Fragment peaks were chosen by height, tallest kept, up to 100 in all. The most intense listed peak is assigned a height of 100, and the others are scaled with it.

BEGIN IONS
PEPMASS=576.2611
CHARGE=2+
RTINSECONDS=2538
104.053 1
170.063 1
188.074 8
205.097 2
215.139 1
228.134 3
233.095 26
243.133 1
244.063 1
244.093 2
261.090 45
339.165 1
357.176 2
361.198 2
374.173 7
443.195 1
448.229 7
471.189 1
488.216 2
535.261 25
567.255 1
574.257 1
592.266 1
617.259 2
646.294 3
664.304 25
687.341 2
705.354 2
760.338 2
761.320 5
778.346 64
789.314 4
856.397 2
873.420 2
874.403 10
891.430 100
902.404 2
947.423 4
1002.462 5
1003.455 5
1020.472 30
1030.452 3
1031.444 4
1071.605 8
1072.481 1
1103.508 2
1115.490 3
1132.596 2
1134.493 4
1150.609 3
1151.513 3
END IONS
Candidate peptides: {"MELNESSRW": "99%"}
Mods: none
Formula: C48H74N14O17S
Monoisotopic mass: 1150.5077 Da
Precursor mass error: -0.1 ppm
Share of listed intensity explained: 88%
From protein: Nuclear receptor corepressor 2 (NCOR2, Q9Y618)
Protein positions: 607-615
Measured neutral mass: 1150.508 Da
Order not shown by the fragments: none
Peak identities: 205.097 [y1], 361.198 [y2], 448.229 [y3], 535.261 [y4], 664.304 [y5], 778.346 [y6], 891.430 [y7], 1020.472 [y8], 261.090 [b2], 374.173 [b3], 488.216 [b4], 617.259 [b5], 947.423 [b8], 646.294 [y5-18], 760.338 [y6-18], 761.320 [y6-17], 873.420 [y7-18], 874.403 [y7-17], 1002.462 [y8-18], 1003.455 [y8-17], 471.189 [b4-17], 233.095 [a2], 567.255 [precursor-18^2+], 1151.513 [precursor], 215.139 [int EL-28], 228.134 [int LN], 243.133 [int EL], 244.093 [int NE], 339.165 [int ELN-18], 357.176 [int ELN], 104.053 [imm M]

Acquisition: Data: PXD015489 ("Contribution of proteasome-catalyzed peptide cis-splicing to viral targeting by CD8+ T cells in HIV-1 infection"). Species of origin: Homo sapiens. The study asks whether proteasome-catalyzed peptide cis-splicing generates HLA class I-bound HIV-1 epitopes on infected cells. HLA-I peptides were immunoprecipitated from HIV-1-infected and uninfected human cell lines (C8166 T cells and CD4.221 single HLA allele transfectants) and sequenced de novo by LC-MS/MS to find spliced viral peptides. Experimental condition: strain: C8166; material: T cell line cells; treatment: HIV-1 IIIB infection; extract: HLA class I-bound peptides (W6/32 immunoprecipitation). These are peptides measured without any protease digest. Data acquired on Orbitrap Fusion Lumos.